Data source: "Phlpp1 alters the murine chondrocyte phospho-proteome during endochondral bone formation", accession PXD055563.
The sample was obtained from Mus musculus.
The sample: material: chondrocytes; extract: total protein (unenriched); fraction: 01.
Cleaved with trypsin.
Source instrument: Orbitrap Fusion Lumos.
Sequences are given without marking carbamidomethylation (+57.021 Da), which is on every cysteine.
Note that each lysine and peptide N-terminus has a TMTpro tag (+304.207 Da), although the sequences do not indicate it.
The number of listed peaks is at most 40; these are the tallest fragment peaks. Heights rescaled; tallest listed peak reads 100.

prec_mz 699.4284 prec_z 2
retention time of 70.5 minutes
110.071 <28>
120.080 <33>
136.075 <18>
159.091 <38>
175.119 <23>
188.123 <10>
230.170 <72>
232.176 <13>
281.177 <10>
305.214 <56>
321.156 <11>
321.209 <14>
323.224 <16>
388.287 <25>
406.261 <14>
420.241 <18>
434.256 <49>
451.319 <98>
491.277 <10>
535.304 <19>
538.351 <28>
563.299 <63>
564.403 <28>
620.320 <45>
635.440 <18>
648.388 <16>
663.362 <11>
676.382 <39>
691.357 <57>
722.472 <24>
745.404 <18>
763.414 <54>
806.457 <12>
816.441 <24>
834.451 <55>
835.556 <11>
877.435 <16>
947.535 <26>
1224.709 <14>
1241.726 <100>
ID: EEISALK
Conf.: moderate, 70%
Next best: EEISLAK - very low, 5%
The peaks leave doubt about the order of one residue pair.
Neutral mass: 1396.842 Da
Fragment matches under the best match:
110.071 <28> (none)
120.080 <33> (none)
136.075 <18> (none)
159.091 <38> (none)
175.119 <23> (none)
188.123 <10> (none)
230.170 <72> (none)
232.176 <13> (none)
281.177 <10> (none)
305.214 <56> (tag ion)
321.156 <11> (none)
321.209 <14> (none)
323.224 <16> (none)
388.287 <25> (none)
406.261 <14> (a1)
420.241 <18> (none)
434.256 <49> (b1)
451.319 <98> (y1)
491.277 <10> (none)
535.304 <19> (a2)
538.351 <28> (none)
563.299 <63> (b2)
564.403 <28> (y2)
620.320 <45> (none)
635.440 <18> (y3)
648.388 <16> (a3)
663.362 <11> (none)
676.382 <39> (b3)
691.357 <57> (none)
722.472 <24> (y4)
745.404 <18> (b4-H2O)
763.414 <54> (b4)
806.457 <12> (a5)
816.441 <24> (b5-H2O)
834.451 <55> (b5)
835.556 <11> (y5)
877.435 <16> (none)
947.535 <26> (b6)
1224.709 <14> (none)
1241.726 <100> (none)